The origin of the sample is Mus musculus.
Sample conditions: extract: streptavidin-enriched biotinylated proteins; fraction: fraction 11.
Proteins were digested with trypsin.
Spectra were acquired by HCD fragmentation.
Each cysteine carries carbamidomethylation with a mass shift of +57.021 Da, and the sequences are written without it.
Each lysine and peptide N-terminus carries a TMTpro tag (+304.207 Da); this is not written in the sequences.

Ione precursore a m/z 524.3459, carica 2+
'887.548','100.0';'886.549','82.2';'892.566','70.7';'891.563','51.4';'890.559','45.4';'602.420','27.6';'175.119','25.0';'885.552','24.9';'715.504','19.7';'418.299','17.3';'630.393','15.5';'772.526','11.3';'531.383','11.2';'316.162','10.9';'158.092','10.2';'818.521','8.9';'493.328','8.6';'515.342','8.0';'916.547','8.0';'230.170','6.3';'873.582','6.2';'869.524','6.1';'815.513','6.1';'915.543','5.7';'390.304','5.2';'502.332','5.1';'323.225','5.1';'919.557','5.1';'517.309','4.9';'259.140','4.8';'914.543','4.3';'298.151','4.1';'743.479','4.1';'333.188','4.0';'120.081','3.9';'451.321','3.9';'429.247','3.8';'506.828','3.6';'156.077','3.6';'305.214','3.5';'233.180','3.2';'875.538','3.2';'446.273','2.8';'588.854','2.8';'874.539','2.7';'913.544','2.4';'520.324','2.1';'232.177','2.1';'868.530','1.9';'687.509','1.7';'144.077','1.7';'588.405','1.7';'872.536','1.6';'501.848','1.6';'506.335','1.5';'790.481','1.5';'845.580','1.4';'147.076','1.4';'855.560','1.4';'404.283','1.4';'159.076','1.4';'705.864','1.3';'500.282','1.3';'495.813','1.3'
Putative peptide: ILAIGTR (confidence 99%)
Elemental formula: C41[13C]7H87N11[15N]2O12
Mass error: -0.0 ppm
Backbone bonds with an ion: 6 of 6
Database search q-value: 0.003
Annotated peaks:
'887.548','100.0' [?];'886.549','82.2' [?];'892.566','70.7' [?];'891.563','51.4' [?];'890.559','45.4' [?];'602.420','27.6' [b3];'175.119','25.0' [y1];'885.552','24.9' [?];'715.504','19.7' [b4];'418.299','17.3' [b1];'630.393','15.5' [y6];'772.526','11.3' [b5];'531.383','11.2' [b2];'316.162','10.9' [y3-NH3];'158.092','10.2' [y1-NH3];'818.521','8.9' [?];'493.328','8.6' [?];'515.342','8.0' [precursor-H2O++];'916.547','8.0' [?];'230.170','6.3' [?];'873.582','6.2' [?];'869.524','6.1' [?];'815.513','6.1' [?];'915.543','5.7' [?];'390.304','5.2' [a1];'502.332','5.1' [?];'323.225','5.1' [?];'919.557','5.1' [?];'517.309','4.9' [y5];'259.140','4.8' [y2-NH3];'914.543','4.3' [?];'298.151','4.1' [?];'743.479','4.1' [?];'333.188','4.0' [y3];'120.081','3.9' [?];'451.321','3.9' [?];'429.247','3.8' [y4-NH3];'506.828','3.6' [?];'156.077','3.6' [?];'305.214','3.5' [tag ion];'233.180','3.2' [?];'875.538','3.2' [?];'446.273','2.8' [y4];'588.854','2.8' [?];'874.539','2.7' [?];'913.544','2.4' [?];'520.324','2.1' [?];'232.177','2.1' [?];'868.530','1.9' [?];'687.509','1.7' [a4];'144.077','1.7' [?];'588.405','1.7' [?];'872.536','1.6' [?];'501.848','1.6' [?];'506.335','1.5' [?];'790.481','1.5' [?];'845.580','1.4' [?];'147.076','1.4' [?];'855.560','1.4' [b6-H2O];'404.283','1.4' [?];'159.076','1.4' [?];'705.864','1.3' [?];'500.282','1.3' [y5-NH3];'495.813','1.3' [?]